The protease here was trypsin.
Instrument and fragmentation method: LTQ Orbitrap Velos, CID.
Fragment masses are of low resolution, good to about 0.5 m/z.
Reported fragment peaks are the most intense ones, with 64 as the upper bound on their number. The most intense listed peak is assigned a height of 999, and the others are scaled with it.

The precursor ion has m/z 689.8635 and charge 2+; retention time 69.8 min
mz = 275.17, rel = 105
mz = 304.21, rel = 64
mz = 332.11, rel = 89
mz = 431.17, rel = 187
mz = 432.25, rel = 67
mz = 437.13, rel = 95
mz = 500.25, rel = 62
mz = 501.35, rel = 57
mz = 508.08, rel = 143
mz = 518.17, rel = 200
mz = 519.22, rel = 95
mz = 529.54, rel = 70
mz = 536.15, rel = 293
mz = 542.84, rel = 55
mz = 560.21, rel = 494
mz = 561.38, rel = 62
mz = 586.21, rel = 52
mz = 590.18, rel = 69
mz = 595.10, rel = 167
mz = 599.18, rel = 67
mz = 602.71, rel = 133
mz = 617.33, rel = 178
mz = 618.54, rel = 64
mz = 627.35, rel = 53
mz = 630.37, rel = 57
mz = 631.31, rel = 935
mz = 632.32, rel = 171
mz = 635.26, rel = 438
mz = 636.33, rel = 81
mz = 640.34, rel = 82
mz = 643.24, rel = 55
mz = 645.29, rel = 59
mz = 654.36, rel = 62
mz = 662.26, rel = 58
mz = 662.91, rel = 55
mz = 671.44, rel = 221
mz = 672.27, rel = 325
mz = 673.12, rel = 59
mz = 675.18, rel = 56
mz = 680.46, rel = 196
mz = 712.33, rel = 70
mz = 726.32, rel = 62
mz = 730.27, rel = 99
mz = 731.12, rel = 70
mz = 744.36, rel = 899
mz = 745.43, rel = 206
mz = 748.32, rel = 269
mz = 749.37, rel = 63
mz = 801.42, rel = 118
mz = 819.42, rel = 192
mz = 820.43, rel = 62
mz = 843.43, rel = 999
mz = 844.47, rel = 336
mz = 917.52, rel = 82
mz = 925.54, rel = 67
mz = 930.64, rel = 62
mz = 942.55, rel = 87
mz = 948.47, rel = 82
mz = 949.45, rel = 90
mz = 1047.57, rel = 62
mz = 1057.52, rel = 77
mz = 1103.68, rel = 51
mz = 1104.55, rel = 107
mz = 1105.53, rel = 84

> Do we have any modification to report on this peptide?
None to report.

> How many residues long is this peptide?
14 residues.

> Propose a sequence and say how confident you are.
SSFDVVLAEVGGAK
Chance of being right: 99%
Not ruled out: n/a

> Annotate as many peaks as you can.
y(3) 275.17
b(3)-H2O 304.21
y(4) 332.11
y(5) 431.17
y(5) 13C 432.25
b(4) 437.13
b(5)-H2O 518.17
b(5) 536.15
y(6) 560.21
y(6) 13C 561.38
y(12)(2+) 602.71
b(6)-H2O 617.33
y(7) 631.31
y(7) 13C 632.32
b(6) 635.26
b(6) 13C 636.33
y(8)-H2O 726.32
b(7)-H2O 730.27
y(8) 744.36
y(8) 13C 745.43
b(7) 748.32
b(7) 13C 749.37
b(8)-H2O 801.42
b(8) 819.42
b(8) 13C 820.43
y(9) 843.43
y(9) 13C 844.47
y(10)-NH3 925.54
y(10) 942.55
b(9) 948.47
b(10) 1047.57
y(11) 1057.52
b(11) 1104.55
b(11) 13C 1105.53

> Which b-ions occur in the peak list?
b4, b5, b6, b7, b8, b9, b10 and b11.